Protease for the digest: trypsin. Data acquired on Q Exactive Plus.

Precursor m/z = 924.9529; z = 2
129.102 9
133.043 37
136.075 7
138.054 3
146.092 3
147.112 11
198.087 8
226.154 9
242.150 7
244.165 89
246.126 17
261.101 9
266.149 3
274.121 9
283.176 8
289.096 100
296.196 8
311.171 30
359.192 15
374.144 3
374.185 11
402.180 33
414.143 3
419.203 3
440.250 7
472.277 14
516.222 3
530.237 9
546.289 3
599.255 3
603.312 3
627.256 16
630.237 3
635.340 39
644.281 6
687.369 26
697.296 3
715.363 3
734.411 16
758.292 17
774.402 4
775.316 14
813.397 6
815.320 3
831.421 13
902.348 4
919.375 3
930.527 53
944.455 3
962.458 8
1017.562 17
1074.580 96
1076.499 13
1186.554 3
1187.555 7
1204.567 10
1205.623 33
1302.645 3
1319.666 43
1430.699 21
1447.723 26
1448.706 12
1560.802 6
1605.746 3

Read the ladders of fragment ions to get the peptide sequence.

Taking the precursor at m/z 924.9529 with its charge of 2+, we get a neutral mass of 1847.891 Da.

From a start of water plus a proton (19.018), the y ions read from the C-terminal end:
y1 147.112: +128.094 = K
y2 244.165: +97.053 = P
y3 359.192: +115.027 = D
y4 472.277: +113.085 = L/I
y5 635.340: +163.063 = Y
y6 734.411: +99.071 = V
y8 930.527: +196.116 = possibly P + V
y9 1017.562: +87.035 = S
y10 1074.580: +57.018 = G
y11 1205.623: +131.043 = M
y12 1319.666: +114.043 = N
y13 1447.723: +128.057 = Q
y14 1560.802: +113.079 = L/I
Step from the last y ion to MH+: 288.10 = possibly C(+57.02) + Q

For the b series, read from the N-terminus and start from a proton (1.007):
b 289.096: +288.089 = possibly C(+57.02) + Q
b 402.180: +113.084 = L/I
b 530.237: +128.057 = Q
b 644.281: +114.044 = N
b 775.316: +131.035 = M
b 919.375: +144.059 = possibly G + S
b 1605.746: +686.371 = a stretch that the mass alone does not identify
Delta mass, final b ion to full peptide (MH+ minus water): 225.14 = possibly K + P

That gives (288.089 Da)LQNMGS(196.116 Da)VYLDPK; these steps do not settle the rest. L = Leu or Ile.

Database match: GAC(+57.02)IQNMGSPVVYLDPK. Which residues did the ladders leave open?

288.089 Da is GAC(+57.02), whose residues add up to 288.089.
196.116 Da is PV, whose residues add up to 196.121.
The whole peptide comes to 1847.891 Da, against 1847.891 measured.

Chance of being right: 0.99
Fragment ions: 129.102 [y1-H2O] | 133.043 [imm(C(cam))] | 136.075 [imm(Y)] | 147.112 [y1] | 226.154 [y2-H2O] | 242.150 [int(IQ)] | 244.165 [y2] | 246.126 [int(C(+57.02)I-CO)] | 261.101 [a3] | 274.121 [int(C(+57.02)I)] | 289.096 [b3] | 296.196 [int(PVV)] | 359.192 [y3] | 374.185 [a4] | 402.180 [b4] | 472.277 [y4] | 516.222 [int(C(+57.02)IQN)] | 530.237 [b5] | 603.312 [y11++] | 627.256 [b6-NH3] | 635.340 [y5] | 644.281 [b6] | 687.369 [int(PVVYLD)] | 715.363 [y13-H2O++] | 734.411 [y6] | 758.292 [b7-NH3] | 775.316 [b7] | 815.320 [b8-NH3] | 902.348 [b9-NH3] | 919.375 [b9] | 930.527 [y8] | 1017.562 [y9] | 1074.580 [y10] | 1205.623 [y11] | 1302.645 [y12-NH3] | 1319.666 [y12] | 1430.699 [y13-NH3] | 1447.723 [y13] | 1560.802 [y14] | 1605.746 [b15]